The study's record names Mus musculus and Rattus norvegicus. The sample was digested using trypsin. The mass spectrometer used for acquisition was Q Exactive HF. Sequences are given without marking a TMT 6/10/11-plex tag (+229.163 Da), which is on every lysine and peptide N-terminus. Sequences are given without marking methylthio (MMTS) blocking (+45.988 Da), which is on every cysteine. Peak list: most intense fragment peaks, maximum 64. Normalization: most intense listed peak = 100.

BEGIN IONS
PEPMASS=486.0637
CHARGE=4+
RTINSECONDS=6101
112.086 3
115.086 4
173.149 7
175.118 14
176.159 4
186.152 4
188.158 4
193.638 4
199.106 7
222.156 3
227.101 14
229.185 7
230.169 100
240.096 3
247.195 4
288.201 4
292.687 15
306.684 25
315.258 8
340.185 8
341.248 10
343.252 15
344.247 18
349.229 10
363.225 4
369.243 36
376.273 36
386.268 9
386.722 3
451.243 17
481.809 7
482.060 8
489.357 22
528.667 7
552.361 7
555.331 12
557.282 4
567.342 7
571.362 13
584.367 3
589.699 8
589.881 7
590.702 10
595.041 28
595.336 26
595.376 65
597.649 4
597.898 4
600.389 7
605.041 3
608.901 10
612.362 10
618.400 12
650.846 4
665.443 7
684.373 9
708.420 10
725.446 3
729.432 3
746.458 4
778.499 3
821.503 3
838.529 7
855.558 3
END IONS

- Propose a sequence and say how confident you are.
  RPEILKQEIK (confidence 0.99)

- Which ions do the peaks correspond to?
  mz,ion
376.273,y1
489.357,y2
618.400,y3
746.458,y4
552.361,y5++
608.901,y6++
665.443,y7++
386.268,b1
193.638,b1++
612.362,b3
306.684,b3++
725.446,b4
363.225,b4++
838.529,b5
600.389,y3-H2O
729.432,y4-NH3
595.336,b3-NH3
708.420,b4-NH3
821.503,b5-NH3
589.881,b6-NH3++
584.367,a3
481.809,parent-NH3++++
340.185,internal PEI
112.086,imm. R-NH3
230.169,intact tag
482.060,parent-NH3++++ 13C

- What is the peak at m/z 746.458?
  The ion y4 accounts for m/z 746.458: the last 4 residues (QEIK), charge 1+.